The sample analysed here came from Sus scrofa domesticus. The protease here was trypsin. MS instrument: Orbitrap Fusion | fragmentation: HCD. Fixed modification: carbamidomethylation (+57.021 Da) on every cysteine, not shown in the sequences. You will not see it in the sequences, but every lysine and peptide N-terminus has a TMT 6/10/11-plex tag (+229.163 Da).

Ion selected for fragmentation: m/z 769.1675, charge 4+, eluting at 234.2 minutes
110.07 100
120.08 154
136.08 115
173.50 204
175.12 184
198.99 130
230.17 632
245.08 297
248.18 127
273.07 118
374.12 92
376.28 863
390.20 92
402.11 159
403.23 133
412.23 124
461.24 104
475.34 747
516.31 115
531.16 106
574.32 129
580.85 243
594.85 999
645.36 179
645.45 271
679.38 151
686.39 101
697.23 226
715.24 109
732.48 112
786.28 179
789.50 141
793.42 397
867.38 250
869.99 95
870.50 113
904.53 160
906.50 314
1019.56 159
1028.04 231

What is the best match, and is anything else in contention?
CALAWKPPLQDGGSDIINYIVER
Posterior probability: 0.99

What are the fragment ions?
y1 +R	175.12
y3 +VE	403.23
y4 +I	516.31
y5 +Y	679.38
y6 +N	793.42
y7 +I	906.50
b1 +C	390.20
b2 +A	461.24
b3 +L	574.32
b4 +A	645.36
b6^2+ +WK	594.85
b11^2+	869.99
b15^2+	1028.04
Imm-Y	136.08
tag ion	230.17
b11^2+ 13C	870.50

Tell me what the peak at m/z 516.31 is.
m/z 516.31 is due to y4, that is, the last 4 residues (IVER), charge 1+.

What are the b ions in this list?
b1, b2, b3, b4, b6, b11 and b15.

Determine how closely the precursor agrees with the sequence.
Referenced to the computed m/z of 769.1691, the error is -2.1 ppm.

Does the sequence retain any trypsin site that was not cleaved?
There are none.